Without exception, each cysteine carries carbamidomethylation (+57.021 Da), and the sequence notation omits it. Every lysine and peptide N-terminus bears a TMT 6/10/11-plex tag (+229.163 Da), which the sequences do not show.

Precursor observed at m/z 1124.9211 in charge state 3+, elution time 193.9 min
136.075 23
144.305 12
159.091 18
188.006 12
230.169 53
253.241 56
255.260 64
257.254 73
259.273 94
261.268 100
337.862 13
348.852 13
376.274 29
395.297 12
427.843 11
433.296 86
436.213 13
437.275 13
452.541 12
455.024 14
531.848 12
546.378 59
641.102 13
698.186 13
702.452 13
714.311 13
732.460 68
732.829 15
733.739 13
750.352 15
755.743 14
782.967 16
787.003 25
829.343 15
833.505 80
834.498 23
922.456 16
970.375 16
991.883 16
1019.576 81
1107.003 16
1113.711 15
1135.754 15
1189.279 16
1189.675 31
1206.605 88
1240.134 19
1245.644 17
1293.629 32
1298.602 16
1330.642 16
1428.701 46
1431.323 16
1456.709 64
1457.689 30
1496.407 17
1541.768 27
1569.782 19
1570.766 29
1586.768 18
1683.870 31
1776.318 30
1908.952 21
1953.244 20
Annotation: {"b7": 1206.605, "y2": 433.296, "y6": 1019.576, "b3": 833.505, "y4": 732.460, "b9": 1456.709, "y3": 546.378, "cleaved tag": 230.169, "b8": 1293.629, "y8": 1189.675, "y1": 376.274, "imm(Y)": 136.075, "b10": 1569.782, "imm(W)": 159.091, "b2": 702.452}
Best candidate: KDMNSGDSYIIDNGSQGLWTWIGK (near certain, 99%)
PTMs: only the fixed ones
Error: -0.4 ppm
Explained intensity: 39%

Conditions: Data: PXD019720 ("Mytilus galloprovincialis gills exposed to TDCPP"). Derived from Mytilus galloprovincialis. Sample details: run type: fraction series; material: gills; mixed conditions: control, solvent control (acetone) and TDCPP 10 µg/L at 7 and 28 days; extract: high pH reversed-phase peptide fraction; fraction: fraction 7. The protease here was trypsin. Instrument used: LTQ Orbitrap Elite.